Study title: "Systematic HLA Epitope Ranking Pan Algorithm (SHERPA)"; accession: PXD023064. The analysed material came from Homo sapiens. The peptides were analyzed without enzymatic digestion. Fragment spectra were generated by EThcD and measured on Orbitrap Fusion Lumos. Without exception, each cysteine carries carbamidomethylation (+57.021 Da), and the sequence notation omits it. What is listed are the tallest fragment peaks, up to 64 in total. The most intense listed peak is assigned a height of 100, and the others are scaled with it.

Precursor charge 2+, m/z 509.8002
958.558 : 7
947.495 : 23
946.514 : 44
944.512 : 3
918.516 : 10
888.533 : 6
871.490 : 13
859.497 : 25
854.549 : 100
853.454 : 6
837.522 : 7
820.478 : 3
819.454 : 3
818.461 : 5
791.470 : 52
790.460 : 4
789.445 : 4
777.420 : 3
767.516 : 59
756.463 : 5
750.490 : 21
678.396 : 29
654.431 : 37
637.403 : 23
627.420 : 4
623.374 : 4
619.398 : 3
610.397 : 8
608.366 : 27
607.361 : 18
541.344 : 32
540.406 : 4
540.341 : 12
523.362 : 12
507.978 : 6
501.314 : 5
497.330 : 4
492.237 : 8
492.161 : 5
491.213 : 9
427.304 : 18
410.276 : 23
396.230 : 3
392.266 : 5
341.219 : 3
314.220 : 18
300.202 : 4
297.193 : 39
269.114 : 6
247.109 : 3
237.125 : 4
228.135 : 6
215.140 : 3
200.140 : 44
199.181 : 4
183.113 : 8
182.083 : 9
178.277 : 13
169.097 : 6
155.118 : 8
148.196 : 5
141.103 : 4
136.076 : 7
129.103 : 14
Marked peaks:
y1: 182.08
y2: 269.11
y5: 623.37
y7: 791.47
z5: 607.36
z6: 678.40
z8: 888.53
b2: 228.14
b4: 396.23
b6: 637.40
b7: 750.49
b8: 837.52
c5: 541.34
c6: 654.43
c7: 767.52
c8: 854.55
z5+H: 608.37
b6-H2O: 619.40
c5-H: 540.34
a2: 200.14
a3: 297.19
int PA-CO: 141.10
int PA: 169.10
int IPAK: 410.28
int PAKIL: 523.36
int PAKILS: 610.40
imm. Y: 136.08
Plausible peptides: {"NIPAKILSY": "very strong, 99%"}
Molecular formula: C48H79N11O13; Theoretical neutral mass: 1017.5859 Da; Share of listed intensity explained: 66%; Cleavages seen: 8 of 8; Protein match: DNA topoisomerase 1 (TOP1, P11387); Residues: 611-619; Measured neutral mass: 1017.586 Da; Stretches of unproven order: none